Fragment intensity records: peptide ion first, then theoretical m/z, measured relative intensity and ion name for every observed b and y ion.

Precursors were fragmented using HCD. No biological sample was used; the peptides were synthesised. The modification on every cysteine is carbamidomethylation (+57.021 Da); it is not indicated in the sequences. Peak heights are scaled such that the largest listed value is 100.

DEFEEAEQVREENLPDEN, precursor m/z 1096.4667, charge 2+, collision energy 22
245.077: 2 <b2+>; 262.103: 2 <y2+>;
392.145: 1 <b3+>; 474.183: 100 <y4+>;
521.188: 2 <b4+>; 587.267: 9 <y5+>;
650.230: 3 <b5+>; 701.310: 3 <y6+>;
721.268: 3 <b6+>; 803.337: 2 <b13++>;
850.310: 3 <b7+>; 859.879: 4 <b14++>;
908.405: 1 <b15++>; 959.395: 1 <y8+>;
978.369: 3 <b8+>; 1030.440: 3 <b17++>;
1077.437: 5 <b9+>; 1115.496: 10 <y9+>;
1214.565: 4 <y10+>; 1233.538: 2 <b10+>;
1342.623: 2 <y11+>; 1362.581: 2 <b11+>;
1471.666: 2 <y12+>; 1491.623: 3 <b12+>;
1542.703: 2 <y13+>; 1605.666: 4 <b13+>;
1718.750: 33 <b14+>

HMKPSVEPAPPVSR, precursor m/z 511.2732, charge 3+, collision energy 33
175.119: 4 <y1+>; 229.640: 5 <y4++>;
262.151: 2 <y2+>; 269.107: 18 <b2+>;
278.166: 93 <y5++>; 313.685: 2 <y6++>;
340.681: 4 <b6++>; 361.219: 2 <y3+>;
362.211: 16 <y7++>; 397.202: 6 <b3+>;
405.202: 12 <b7++>; 453.729: 17 <b8++>;
458.272: 36 <y4+>; 489.247: 15 <b9++>;
555.325: 100 <y5+>; 568.309: 2 <y11++>;
581.286: 3 <b5+>; 626.362: 18 <y6+>;
632.356: 2 <y12++>; 680.355: 5 <b6+>;
723.415: 90 <y7+>; 809.397: 19 <b7+>;
852.457: 6 <y8+>; 977.487: 7 <b9+>

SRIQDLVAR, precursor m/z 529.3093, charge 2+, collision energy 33
175.119: 57 <y1+>; 244.140: 13 <b2+>;
246.156: 9 <y2+>; 300.659: 3 <b5++>;
345.224: 8 <y3+>; 357.224: 2 <b3+>;
406.735: 1 <b7++>; 407.743: 4 <y7++>;
458.309: 92 <y4+>; 485.283: 5 <b4+>;
485.793: 4 <y8++>; 573.336: 26 <y5+>;
600.310: 100 <b5+>; 701.394: 35 <y6+>;
713.394: 30 <b6+>; 812.462: 32 <b7+>;
814.478: 44 <y7+>; 883.500: 31 <b8+>